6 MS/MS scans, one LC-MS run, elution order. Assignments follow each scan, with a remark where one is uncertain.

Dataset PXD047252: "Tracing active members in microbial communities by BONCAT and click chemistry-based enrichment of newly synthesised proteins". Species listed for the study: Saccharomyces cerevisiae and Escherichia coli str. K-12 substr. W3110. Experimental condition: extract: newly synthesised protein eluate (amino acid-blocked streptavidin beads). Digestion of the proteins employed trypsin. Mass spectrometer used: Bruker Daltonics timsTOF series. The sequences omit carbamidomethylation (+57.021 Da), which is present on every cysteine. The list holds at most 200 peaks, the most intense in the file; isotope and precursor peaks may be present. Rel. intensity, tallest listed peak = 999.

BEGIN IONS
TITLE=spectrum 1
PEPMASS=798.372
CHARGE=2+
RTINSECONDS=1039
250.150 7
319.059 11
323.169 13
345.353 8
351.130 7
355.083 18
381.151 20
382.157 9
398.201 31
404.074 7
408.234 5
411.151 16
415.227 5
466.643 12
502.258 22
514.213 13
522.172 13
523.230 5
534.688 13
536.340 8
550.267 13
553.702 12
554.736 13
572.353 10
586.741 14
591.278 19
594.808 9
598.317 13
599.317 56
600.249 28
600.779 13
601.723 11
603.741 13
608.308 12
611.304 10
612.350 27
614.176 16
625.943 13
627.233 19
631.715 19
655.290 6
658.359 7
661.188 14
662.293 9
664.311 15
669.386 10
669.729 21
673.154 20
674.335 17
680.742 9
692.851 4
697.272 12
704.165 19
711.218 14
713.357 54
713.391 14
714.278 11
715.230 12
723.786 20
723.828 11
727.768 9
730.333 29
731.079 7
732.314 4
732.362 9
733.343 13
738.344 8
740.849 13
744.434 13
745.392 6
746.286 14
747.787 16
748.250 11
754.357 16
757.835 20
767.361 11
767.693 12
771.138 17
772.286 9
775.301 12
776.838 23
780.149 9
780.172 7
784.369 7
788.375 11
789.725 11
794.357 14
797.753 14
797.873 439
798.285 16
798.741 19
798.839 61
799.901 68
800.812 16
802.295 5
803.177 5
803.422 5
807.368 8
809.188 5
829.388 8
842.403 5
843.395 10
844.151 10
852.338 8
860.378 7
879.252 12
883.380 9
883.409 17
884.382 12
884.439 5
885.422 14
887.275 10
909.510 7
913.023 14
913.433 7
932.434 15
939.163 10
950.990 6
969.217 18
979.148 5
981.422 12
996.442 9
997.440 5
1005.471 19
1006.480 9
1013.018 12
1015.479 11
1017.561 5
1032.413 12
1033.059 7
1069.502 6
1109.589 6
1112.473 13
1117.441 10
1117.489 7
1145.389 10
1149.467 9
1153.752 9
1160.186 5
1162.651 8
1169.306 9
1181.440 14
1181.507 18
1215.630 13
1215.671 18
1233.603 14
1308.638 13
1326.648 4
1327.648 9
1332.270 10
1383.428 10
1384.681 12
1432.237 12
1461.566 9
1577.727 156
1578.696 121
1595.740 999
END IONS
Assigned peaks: 1595.740: p; 599.317: y6; 713.357: y7; 398.201: y4-NH3; 502.258: y5; 381.151: b3; 591.278: b5; 1005.471: y9; 1181.507: b10; 883.409: b7; 754.357: b6; 608.308: y11++; 382.157: b3 isotope; 1006.480: y9 isotope; 415.227: y4; 842.403: y8; 1326.648: y12-NH3
Best candidate: HDQPIYENPSPGNK, probability 70%
Observed mass: 1594.729 Da

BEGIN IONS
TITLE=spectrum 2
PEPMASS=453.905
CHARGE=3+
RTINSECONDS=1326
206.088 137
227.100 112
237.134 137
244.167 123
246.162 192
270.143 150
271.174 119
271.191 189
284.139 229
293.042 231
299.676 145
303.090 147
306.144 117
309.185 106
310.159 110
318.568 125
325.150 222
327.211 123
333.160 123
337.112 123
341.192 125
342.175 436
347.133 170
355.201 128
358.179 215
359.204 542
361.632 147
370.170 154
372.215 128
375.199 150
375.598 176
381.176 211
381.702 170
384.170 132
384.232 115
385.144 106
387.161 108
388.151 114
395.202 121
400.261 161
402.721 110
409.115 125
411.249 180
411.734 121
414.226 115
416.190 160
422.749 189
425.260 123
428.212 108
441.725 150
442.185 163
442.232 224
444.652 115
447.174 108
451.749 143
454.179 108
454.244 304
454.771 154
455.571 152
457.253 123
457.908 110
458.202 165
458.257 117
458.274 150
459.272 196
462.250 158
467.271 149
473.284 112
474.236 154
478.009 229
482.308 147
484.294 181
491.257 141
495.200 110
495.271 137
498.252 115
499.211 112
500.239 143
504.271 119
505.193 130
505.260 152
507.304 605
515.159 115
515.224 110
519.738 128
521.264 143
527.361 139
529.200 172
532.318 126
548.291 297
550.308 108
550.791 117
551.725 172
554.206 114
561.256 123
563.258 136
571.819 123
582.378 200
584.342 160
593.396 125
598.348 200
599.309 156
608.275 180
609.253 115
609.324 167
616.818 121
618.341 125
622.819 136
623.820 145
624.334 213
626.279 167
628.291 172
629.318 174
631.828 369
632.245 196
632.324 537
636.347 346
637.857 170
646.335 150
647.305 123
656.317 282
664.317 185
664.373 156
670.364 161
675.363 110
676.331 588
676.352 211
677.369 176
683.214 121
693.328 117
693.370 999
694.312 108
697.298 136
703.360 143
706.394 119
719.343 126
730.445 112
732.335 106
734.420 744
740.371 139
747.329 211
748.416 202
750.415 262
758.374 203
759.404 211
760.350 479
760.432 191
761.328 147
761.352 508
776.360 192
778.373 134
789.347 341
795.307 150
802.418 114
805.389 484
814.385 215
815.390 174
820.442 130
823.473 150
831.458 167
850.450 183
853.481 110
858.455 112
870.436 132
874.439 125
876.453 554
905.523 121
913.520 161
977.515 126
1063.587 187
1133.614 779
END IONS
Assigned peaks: 1133.614: y10; 734.420: y6; 359.204: y3; 632.324: y11++ isotope; 761.352: a7; 342.175: y3-NH3; 631.828: y11++; 789.347: b7; 608.275: b6-H2O; 626.279: b6; 458.274: y4; 622.819: y11-H2O++; 341.192: y3-H2O; 609.253: b6-NH3; 227.100: b2
Best candidate: PEGARDYLVPSR, probability 98%
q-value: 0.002
Organism: Escherichia coli
Observed mass: 1358.693 Da

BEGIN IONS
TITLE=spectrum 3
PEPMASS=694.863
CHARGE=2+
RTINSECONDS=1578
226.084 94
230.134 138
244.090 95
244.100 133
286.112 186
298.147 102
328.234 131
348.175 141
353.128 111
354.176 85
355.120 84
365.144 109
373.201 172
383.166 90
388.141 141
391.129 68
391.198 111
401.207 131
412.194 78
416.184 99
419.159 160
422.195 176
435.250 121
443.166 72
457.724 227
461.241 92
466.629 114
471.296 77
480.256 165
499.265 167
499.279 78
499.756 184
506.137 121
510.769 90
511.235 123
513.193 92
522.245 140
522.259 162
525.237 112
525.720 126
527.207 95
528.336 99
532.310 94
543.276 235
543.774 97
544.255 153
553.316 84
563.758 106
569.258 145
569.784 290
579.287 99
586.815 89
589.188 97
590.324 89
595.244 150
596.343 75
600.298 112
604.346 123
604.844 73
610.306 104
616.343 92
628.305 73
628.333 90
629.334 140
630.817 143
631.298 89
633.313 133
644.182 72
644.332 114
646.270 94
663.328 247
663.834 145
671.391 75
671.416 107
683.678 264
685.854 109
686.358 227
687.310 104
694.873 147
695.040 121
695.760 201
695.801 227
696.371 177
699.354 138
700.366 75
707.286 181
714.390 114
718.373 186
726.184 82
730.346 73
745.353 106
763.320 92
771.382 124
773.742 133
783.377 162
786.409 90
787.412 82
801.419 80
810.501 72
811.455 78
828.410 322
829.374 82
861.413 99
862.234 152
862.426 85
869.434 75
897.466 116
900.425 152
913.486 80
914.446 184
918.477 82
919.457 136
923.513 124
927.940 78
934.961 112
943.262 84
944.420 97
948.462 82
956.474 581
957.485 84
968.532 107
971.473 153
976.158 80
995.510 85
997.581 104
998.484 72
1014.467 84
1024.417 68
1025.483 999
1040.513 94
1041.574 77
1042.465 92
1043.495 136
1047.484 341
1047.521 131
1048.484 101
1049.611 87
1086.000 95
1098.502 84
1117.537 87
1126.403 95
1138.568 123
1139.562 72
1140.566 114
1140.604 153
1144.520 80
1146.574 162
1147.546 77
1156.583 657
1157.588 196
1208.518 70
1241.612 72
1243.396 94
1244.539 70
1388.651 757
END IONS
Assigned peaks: 1025.483: b10-H2O; 1156.583: b11; 956.474: b9; 828.410: b8; 569.784: b11-H2O++; 686.358: p-NH3++; 1157.588: b11 isotope; 522.259: b10++; 699.354: b7; 1043.495: b10; 1138.568: b11-H2O; 685.854: p-H2O++; 628.333: b6; 957.485: b9 isotope; 499.279: b5; 471.296: a5; 1139.562: b11-H2O isotope
Best candidate: VGDKVEAEQSLIT, probability 98%
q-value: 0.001
Organism: Escherichia coli
Observed mass: 1387.711 Da

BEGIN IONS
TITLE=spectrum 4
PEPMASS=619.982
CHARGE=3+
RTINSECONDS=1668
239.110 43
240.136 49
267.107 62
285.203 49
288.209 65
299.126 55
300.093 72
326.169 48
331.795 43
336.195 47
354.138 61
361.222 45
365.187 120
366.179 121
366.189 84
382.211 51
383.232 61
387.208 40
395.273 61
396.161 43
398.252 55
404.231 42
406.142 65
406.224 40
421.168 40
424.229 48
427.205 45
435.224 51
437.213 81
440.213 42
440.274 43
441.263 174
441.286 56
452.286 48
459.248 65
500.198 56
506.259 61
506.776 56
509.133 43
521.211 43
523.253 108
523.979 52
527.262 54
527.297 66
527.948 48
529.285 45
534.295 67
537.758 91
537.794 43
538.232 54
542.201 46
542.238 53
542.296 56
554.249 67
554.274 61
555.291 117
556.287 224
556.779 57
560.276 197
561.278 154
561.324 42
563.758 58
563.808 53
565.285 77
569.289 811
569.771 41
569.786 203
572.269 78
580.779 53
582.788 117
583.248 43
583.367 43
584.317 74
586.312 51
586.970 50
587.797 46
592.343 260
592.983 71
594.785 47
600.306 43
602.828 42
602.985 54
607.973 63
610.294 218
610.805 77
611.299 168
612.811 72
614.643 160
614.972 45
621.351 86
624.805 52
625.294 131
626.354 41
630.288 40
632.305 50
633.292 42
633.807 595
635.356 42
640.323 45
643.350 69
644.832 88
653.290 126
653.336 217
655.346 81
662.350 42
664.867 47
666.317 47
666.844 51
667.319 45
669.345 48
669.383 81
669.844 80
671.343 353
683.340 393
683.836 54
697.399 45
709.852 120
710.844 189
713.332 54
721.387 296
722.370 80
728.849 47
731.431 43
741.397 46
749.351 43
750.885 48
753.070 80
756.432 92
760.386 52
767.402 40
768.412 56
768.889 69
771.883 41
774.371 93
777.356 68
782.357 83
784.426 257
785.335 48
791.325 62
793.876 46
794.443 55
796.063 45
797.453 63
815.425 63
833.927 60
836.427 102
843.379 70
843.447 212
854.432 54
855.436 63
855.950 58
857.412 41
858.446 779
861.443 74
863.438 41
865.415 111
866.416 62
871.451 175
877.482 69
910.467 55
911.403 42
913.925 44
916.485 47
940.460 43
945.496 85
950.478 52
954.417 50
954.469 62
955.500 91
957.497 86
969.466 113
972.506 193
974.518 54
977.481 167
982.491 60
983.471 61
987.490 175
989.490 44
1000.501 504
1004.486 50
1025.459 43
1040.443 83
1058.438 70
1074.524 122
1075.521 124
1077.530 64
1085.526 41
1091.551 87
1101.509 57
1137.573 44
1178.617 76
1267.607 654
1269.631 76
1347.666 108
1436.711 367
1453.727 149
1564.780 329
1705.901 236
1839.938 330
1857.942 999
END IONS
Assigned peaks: 1857.942: p; 569.289: b10++; 858.446: y7; 633.807: b11++; 1000.501: b9; 683.340: b12++; 1436.711: b13; 671.343: b6; 1564.780: b14; 721.387: y6; 592.343: y5; 784.426: b7; 653.336: b6-H2O; 569.786: b10++ isotope; 560.276: b10-H2O++; 972.506: a9; 987.490: y8; 871.451: b8; 441.263: b4; 625.294: b11-NH3++; 1075.521: y9 isotope; 1074.524: y9; 366.179: int HEV; 709.852: b13-H2O++; 969.466: y8-H2O; 1347.666: b12-H2O; 774.371: b14-NH3++; 756.432: a7; 537.758: y9++; 644.832: y11++; 437.213: int HEVA; 643.350: a6; 267.107: int EH; 354.138: int SEH; 983.471: b9-NH3; 982.491: b9-H2O; 854.432: b8-NH3; 683.836: b12++ isotope; 624.805: b11-H2O++; 285.203: a2; 424.229: b4-NH3; 728.849: y13-H2O++; 1137.573: b10; 404.231: y3-H2O; 767.402: b7-NH3
Best candidate: [+43.0058]-RLAGETLSEHEVAQFK, probability 60%
Observed mass: 1856.924 Da

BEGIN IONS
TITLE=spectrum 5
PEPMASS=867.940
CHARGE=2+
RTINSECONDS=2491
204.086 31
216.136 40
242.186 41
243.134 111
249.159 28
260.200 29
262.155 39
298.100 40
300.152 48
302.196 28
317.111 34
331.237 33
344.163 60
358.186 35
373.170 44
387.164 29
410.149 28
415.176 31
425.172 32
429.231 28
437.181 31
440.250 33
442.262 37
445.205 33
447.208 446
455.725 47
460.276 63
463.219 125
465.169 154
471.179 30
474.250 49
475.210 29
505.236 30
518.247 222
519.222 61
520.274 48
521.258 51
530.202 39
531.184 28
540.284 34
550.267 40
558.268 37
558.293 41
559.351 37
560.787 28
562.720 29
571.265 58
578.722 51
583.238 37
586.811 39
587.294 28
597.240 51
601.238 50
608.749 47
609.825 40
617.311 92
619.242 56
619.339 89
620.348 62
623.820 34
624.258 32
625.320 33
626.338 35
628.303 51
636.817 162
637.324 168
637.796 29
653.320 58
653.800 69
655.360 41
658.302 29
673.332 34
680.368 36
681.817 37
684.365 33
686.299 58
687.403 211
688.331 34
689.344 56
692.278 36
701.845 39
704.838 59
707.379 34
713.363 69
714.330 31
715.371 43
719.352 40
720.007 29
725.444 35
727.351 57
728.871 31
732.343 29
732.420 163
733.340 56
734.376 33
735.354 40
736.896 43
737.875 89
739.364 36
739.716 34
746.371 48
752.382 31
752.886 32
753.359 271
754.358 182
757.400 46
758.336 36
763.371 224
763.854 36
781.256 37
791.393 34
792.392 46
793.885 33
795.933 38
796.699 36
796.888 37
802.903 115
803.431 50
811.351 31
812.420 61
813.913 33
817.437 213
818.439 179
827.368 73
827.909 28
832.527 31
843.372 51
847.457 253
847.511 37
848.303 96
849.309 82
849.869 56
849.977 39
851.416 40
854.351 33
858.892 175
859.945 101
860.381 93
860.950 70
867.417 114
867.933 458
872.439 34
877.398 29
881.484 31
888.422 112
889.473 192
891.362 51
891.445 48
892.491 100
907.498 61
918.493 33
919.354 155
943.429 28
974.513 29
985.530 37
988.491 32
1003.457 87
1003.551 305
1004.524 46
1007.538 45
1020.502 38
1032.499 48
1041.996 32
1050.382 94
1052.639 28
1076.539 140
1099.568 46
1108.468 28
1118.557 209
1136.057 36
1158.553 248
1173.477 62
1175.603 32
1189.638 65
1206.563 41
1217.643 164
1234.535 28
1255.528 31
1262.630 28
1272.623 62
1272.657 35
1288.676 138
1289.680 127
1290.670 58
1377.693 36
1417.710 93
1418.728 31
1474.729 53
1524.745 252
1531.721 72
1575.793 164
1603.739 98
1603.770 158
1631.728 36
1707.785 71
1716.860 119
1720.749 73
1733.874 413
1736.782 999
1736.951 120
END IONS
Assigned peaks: 447.208: y4; 1003.551: b9; 753.359: y14-NH3++; 847.457: b7; 518.247: y5; 1118.557: b10; 1575.793: a15; 1217.643: b11; 732.420: b6; 1603.770: b15; 1288.676: b12; 1289.680: b12 isotope; 802.903: y15-NH3++; 888.422: y9; 243.134: y2-H2O; 1417.710: b13; 617.311: y6; 619.339: b5; 737.875: b14++; 1003.457: y10; 1189.638: a11; 620.348: b5 isotope; 1474.729: b14; 300.152: y3-H2O; 520.274: int KDYL; 985.530: b9-H2O; 793.885: b15-NH3++; 714.330: y7-H2O; 728.871: b14-H2O++; 732.343: y7
Best candidate: LVKDYLDGVDVAEGEL, probability 99%
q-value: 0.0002
Organism: Escherichia coli
Observed mass: 1733.865 Da

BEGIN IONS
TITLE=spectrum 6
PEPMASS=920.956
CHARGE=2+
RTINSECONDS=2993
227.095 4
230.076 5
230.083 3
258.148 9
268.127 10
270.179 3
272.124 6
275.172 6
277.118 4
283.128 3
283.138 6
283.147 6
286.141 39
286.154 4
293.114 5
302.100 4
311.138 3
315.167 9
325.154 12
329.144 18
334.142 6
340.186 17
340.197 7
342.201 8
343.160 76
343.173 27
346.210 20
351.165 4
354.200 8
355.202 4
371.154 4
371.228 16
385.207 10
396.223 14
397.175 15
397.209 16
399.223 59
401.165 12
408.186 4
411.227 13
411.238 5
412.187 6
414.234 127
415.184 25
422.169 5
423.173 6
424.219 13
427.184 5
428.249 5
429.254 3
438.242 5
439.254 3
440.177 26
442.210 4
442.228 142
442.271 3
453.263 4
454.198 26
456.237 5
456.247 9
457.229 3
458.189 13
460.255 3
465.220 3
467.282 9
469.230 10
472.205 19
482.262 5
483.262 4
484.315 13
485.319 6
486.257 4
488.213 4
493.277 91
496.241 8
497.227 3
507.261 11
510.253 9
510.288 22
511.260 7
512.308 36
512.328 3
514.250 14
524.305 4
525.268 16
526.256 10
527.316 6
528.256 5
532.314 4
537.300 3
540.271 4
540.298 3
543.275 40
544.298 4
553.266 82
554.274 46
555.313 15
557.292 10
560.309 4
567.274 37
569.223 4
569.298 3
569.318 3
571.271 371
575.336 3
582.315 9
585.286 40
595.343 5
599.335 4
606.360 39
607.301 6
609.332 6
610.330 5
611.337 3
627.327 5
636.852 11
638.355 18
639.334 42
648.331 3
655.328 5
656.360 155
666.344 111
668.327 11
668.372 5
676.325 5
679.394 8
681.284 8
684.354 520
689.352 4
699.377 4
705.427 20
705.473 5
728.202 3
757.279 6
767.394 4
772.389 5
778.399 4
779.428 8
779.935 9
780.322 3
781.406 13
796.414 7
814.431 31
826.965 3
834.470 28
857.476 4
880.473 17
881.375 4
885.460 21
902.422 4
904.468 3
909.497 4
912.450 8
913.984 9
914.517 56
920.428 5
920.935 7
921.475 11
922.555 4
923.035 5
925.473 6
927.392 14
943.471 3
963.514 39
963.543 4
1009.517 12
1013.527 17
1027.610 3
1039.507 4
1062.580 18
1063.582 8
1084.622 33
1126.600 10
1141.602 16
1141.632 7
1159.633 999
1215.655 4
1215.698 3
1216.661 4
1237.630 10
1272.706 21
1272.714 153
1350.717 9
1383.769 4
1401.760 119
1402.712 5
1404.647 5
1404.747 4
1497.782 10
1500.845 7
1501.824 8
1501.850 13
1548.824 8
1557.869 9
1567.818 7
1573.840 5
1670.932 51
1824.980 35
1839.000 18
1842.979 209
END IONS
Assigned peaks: none made
Best candidate: unidentified
Observed mass: 1839.897 Da